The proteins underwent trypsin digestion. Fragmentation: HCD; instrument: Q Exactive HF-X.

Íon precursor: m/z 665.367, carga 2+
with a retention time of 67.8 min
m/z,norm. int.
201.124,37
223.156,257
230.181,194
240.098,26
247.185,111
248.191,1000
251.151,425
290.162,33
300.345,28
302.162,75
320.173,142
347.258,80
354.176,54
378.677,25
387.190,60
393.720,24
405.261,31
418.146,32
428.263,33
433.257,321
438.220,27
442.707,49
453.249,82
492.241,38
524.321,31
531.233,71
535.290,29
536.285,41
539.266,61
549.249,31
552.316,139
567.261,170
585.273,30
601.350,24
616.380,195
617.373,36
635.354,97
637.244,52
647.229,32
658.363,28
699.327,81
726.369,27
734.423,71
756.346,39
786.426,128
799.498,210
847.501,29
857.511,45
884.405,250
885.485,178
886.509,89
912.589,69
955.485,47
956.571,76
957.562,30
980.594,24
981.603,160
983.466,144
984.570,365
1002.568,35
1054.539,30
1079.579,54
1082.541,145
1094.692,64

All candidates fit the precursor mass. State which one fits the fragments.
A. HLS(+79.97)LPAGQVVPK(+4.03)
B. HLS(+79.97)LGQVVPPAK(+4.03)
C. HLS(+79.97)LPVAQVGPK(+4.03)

A fits best. b and y ions that find a matching peak: 16 for A, 6 for B and 8 for C.

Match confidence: 0.99
Fragment matches:
ion	m/z
a2	223.156
y2-18	230.181
y2	248.191
b2	251.151
b3-98	320.173
y3	347.258
internal PAGQ	354.176
b7^2	378.677
b8-98^2	393.720
b3	418.146
b4-98	433.257
b8^2	442.707
internal PAGQV	453.249
b9^2	492.241
b4	531.233
internal PAGQVV	552.316
b6-98	601.350
p-98^2	616.380
b7-98	658.363
b6	699.327
b7	756.346
b8-98	786.426
y8	799.498
b8	884.405
b9-98	885.485
y9	912.589
a9	955.485
y10-98	981.603
b9	983.466
b10-98	984.570
y10	1079.579
b10	1082.541
y11-98	1094.692